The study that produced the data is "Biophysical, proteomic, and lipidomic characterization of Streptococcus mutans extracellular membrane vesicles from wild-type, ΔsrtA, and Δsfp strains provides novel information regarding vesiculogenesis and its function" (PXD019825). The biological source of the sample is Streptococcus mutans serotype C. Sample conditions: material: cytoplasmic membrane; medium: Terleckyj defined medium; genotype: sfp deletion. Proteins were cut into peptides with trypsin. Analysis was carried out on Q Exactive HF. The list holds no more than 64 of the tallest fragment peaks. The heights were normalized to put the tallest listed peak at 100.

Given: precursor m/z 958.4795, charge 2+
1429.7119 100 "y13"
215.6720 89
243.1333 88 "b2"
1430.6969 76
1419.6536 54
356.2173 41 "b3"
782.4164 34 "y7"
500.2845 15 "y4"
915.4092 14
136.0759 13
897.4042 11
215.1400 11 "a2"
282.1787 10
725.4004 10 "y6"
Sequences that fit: {"IEIMPTSQSFGPQPVER": "fairly high, 90%"}
Theoretical neutral mass: 1914.9509 Da
Share of listed intensity explained: 53%
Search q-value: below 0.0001
Organism: Streptococcus mutans
Measured neutral mass: 1914.944 Da